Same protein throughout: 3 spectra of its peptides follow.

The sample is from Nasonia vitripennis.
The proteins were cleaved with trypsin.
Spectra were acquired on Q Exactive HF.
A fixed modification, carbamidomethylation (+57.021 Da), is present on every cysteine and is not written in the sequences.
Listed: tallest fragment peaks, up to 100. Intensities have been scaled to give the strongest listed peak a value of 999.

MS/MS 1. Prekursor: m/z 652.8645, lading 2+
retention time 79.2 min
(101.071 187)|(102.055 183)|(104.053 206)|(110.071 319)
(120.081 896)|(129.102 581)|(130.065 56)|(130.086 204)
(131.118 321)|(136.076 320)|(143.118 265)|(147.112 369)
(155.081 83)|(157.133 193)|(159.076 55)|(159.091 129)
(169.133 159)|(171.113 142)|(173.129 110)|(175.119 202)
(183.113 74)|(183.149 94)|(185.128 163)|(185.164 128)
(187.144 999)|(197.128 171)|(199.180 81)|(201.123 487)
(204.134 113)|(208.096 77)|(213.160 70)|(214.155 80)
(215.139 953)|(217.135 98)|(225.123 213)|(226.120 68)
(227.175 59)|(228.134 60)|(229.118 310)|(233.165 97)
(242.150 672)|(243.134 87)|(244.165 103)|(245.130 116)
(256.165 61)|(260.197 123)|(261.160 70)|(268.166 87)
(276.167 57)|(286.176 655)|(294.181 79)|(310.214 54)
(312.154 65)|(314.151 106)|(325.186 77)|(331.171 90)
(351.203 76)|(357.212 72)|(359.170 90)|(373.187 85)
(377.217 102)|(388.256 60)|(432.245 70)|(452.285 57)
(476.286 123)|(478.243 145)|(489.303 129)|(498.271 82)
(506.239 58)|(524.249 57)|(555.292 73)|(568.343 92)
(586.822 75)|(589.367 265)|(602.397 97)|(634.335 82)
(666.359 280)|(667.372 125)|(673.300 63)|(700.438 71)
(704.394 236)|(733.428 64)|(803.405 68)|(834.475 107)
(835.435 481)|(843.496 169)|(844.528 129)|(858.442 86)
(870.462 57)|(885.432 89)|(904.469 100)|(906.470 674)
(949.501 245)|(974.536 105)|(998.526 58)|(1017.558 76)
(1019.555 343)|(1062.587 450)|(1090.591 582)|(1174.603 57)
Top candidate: TLALAMDLVTTR
Probability: 99%
Fragment annotation: Imm-M 104.05, y1 175.12, a2 187.14, b2-H2O 197.13, b2 215.14, internal ALA 256.17, b3-H2O 268.17, y2 276.17, b3 286.18, y3 377.22, b5-H2O 452.29, y4 476.29, y5 589.37, y6 704.39, y7 835.44, y8 906.47, y9 1019.56, y10 1090.59

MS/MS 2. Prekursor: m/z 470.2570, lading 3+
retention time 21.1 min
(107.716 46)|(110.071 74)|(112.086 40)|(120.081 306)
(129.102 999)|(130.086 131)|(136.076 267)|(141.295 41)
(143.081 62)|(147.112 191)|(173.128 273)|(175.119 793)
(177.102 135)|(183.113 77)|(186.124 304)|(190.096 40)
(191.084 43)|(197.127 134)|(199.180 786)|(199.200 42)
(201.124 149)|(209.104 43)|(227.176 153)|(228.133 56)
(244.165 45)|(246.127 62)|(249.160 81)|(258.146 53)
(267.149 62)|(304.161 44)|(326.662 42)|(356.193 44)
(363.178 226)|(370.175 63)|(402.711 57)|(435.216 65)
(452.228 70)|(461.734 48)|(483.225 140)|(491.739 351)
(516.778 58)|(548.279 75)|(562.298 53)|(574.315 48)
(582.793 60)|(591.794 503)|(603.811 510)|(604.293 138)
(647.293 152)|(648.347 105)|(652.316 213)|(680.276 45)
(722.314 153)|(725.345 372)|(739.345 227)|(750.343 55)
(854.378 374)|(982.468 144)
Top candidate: LISLKDSPNHER
Probability: 99%
Fragment annotation: Imm-H 110.07, Imm-R-NH3 112.09, internal IS-CO 173.13, y1 175.12, internal IS-H2O 183.11, a2 199.18, internal IS 201.12, b2 227.18, y2 304.16, y5++ 326.66, y6++ 370.18, y8-NH3++ 483.23, y8++ 491.74, y9++ 548.28, y10-H2O++ 582.79, y10++ 591.79, y11++ 648.35, y5 652.32, y6-NH3 722.31, y6 739.35, y7 854.38, y8 982.47

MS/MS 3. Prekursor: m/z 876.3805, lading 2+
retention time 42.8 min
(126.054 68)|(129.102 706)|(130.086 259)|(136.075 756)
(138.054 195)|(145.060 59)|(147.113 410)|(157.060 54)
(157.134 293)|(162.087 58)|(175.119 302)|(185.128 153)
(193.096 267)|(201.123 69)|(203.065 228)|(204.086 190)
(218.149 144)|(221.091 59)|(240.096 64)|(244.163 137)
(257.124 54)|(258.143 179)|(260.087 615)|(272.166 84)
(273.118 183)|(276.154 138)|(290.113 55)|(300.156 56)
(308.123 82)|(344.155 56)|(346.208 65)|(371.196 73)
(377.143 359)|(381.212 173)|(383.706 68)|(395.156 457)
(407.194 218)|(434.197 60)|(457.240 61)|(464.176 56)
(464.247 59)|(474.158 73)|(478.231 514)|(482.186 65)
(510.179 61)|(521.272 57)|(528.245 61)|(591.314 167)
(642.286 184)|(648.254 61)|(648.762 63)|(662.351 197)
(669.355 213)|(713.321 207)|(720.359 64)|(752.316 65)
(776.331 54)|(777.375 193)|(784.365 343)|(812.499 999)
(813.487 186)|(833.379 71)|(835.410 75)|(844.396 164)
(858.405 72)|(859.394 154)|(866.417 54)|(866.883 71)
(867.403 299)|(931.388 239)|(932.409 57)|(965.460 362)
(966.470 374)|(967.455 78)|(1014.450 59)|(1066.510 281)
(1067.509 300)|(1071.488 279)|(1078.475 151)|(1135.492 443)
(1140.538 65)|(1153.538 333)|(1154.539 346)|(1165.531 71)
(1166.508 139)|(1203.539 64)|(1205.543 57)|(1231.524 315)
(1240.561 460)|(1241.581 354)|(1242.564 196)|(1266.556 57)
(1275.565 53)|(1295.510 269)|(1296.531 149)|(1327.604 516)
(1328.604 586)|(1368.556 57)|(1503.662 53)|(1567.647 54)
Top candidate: ALSGQCGFM(ox)AANM(ox)YAK
Probability: 99%
Fragment annotation: y1-H2O 129.10, y1-NH3 130.09, Imm-Y 136.08, y1 147.11, a2 157.13, b2 185.13, y2-NH3 201.12, y2 218.15, a3 244.16, internal AAN 257.12, internal LSG 258.14, internal SGQ 273.12, internal M(ox)AA 290.11, y3 381.21, b5 457.24, y4-CH4SO 464.25, y4 528.25, y5 642.29, y11++ 648.25, y6 713.32, y7-CH4SO 720.36, y7 784.37, y8-CH4SO 867.40, y8 931.39, y10-CH4SO 1071.49, y9 1078.48, y10 1135.49, y11-CH4SO 1231.52, y11 1295.51, y14 1567.65
Probably co-isolated: SDGYSSSTSTDALAMEK/2 at m/z 875.38, with b2 203.07, b3 260.09, y2 276.15, y3 407.19, y4 478.23, b5 510.18, y5 591.31, y6 662.35, y7 777.38, y9 965.46, y10 1066.51, y11 1153.54, y12 1240.56, y13 1327.60

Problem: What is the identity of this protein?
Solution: Coatomer subunit beta (100114081, A0A7M7GBU4).

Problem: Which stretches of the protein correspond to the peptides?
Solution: LISLKDSPNHER (306-317), TLALAMDLVTTR (341-352), ALSGQCGFMAANMYAK (884-899).

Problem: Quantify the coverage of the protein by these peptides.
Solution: The coverage comes to 40 of 959 residues, or 4%.